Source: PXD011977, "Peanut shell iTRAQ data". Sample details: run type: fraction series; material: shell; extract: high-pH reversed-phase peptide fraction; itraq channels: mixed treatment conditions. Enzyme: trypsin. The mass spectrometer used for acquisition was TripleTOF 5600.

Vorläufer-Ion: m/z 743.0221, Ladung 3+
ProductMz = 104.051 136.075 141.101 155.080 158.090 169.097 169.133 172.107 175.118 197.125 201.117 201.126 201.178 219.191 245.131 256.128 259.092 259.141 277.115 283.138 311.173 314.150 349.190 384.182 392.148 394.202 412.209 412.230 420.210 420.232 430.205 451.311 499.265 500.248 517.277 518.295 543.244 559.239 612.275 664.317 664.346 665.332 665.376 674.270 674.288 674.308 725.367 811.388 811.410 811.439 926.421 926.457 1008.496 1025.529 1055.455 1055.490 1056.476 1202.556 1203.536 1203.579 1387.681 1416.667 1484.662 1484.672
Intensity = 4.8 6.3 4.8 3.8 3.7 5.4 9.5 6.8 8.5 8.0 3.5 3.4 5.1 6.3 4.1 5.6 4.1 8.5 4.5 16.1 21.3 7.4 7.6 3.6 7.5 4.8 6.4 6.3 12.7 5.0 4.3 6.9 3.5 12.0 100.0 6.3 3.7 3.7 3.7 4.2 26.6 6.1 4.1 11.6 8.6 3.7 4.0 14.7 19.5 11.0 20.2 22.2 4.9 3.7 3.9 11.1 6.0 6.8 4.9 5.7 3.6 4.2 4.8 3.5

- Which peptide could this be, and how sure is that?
  ISMPVNTPGQFEDFFPASSR (99%)

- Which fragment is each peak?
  {"517.277": "y_5", "664.346": "y_6", "311.173": "PVN internal", "926.421": "y_8", "811.410": "y_7", "500.248": "y_5-NH3", "1055.490": "y_9", "674.288": "PGQFED internal", "175.118": "y_1", "259.141": "y_5++", "349.190": "y_3", "392.148": "FED internal", "314.150": "b_3-H2O", "1202.556": "y_10", "169.097": "PA internal", "420.232": "y_4", "1008.496": "b_10-NH3", "104.051": "immonium M", "1416.667": "b_13", "245.131": "FP internal", "725.367": "b_7-H2O", "158.090": "y_1-NH3", "1025.529": "b_10", "1484.672": "y_13", "499.265": "y_5-H2O", "201.126": "b_2"}

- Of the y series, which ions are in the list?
  y1, y3, y4, y5, y6, y7, y8, y9, y10 and y13.

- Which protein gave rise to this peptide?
  Allergen Ara h 1, clone P17 (P43237), residues 282 to 301 (other genes whose proteins hold it: 4).

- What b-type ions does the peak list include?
  b2, b10 and b13.

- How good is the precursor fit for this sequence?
  Theory gives m/z 743.0211; the error is then +1.3 ppm.